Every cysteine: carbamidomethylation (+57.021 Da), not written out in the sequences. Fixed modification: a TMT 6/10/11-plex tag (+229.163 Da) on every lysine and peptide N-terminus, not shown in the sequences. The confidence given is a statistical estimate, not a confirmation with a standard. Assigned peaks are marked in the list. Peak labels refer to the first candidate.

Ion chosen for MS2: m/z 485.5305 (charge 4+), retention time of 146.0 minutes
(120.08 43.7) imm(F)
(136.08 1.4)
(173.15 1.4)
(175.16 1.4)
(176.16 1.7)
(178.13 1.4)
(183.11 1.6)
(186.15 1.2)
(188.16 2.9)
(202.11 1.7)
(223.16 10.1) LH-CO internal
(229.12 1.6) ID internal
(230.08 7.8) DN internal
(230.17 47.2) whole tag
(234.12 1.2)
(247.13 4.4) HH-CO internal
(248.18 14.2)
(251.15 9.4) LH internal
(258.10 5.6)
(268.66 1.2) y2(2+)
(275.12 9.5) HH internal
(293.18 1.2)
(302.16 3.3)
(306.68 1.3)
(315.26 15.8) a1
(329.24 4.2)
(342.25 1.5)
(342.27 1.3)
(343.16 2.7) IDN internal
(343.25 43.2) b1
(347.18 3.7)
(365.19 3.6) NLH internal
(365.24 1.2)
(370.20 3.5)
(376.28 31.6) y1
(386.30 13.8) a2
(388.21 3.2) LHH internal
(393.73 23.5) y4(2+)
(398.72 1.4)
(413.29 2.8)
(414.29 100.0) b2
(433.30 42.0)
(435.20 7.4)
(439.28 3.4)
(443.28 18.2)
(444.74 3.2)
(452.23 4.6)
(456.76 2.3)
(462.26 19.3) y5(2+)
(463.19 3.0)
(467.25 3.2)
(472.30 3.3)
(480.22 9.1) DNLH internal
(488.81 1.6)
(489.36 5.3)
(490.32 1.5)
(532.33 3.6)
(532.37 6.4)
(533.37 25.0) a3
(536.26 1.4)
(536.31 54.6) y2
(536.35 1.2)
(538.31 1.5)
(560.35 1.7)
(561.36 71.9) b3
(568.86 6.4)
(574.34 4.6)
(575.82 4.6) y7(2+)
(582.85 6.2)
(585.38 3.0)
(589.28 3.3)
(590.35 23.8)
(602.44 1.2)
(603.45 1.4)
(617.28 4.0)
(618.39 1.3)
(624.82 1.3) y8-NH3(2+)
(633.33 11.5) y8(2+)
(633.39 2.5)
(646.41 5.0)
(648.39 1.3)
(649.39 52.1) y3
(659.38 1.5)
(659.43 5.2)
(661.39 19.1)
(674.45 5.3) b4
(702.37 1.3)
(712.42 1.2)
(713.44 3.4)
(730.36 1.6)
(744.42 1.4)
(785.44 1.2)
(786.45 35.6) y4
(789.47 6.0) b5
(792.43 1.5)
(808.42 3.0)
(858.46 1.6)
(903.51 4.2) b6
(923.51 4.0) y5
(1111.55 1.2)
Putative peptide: LAFIDNLHHLCK
Reliability: secure, 99%
Runners-up: -
Error: +0.7 ppm; Cleavages seen: 11 of 11; From protein: Serine/threonine-protein kinase ATR (ATR, Q13535); Position in protein: 780-791; Taxon: Homo sapiens; Measured neutral mass: 1938.093 Da; Stretches of unproven order: none

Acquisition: Source species: Homo sapiens. Conditions of this sample: material: lung tissue; clinical group: never-smoker lung adenocarcinoma without EGFR or ALK alteration; extract: tryptic peptides, high-pH reversed-phase fraction, global proteome; fraction: 24. Proteins were digested with trypsin. Data were collected with HCD fragmentation on Q Exactive.